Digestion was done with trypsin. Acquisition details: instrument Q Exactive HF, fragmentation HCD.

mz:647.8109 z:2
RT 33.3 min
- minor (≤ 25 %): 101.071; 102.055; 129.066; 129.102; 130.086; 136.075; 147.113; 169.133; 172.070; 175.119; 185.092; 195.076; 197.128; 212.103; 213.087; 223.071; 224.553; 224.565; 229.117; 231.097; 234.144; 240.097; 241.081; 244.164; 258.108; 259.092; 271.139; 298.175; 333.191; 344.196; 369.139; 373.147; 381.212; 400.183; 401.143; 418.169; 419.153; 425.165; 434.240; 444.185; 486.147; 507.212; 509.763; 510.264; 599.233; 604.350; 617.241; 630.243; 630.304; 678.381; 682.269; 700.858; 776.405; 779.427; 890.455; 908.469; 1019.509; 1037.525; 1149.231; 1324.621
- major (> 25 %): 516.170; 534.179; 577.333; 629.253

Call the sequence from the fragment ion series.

The precursor ion at m/z 647.8109 carries charge 2+, so its neutral mass is 1293.607 Da.

y ions read from the C-terminal end; the starting point is water plus a proton (19.018):
y1 147.113: +128.095 = K
y2 234.144: +87.031 = S
y3 381.212: +147.068 = F
y5 577.333: +196.121 = a gap consistent with P + V
y6 678.381: +101.048 = T
y7 779.427: +101.046 = T
y8 908.469: +129.042 = E
Taking the last y ion from MH+ leaves 386.15 = a gap, left open

We read the b series from the N-terminus, starting from a proton (1.007):
b2 259.092: +258.085 = tentatively E + E
b ion 617.241: +358.149 = a gap, left open

Between the cleavages of b 259.092 and y 908.469, by the precursor mass: 128.06 = Q

So far the sequence reads {258.085}QETT{196.121}FSK, with masses in place of the unread parts.

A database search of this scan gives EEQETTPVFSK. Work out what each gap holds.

EE accounts for the 258.085 gap (calc. 258.085).
PV accounts for the 196.121 gap (calc. 196.121).
Calculated mass 1293.609 Da; observed 1293.607 Da.

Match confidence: 0.99
Fragment assignments:
imm. Q 101.071
a1 102.055
y1-H2O 129.102
y1-NH3 130.086
y1 147.113
a2 231.097
y2 234.144
b2-H2O 241.081
b2 259.092
int. TPV 298.175
int. PVF 344.196
b3-H2O 369.139
y3 381.212
y9-H2O(2+) 509.763
y5 577.333
b5-H2O 599.233
b5 617.241
y6 678.381
y7 779.427
y8-H2O 890.455
y8 908.469
y9-NH3 1019.509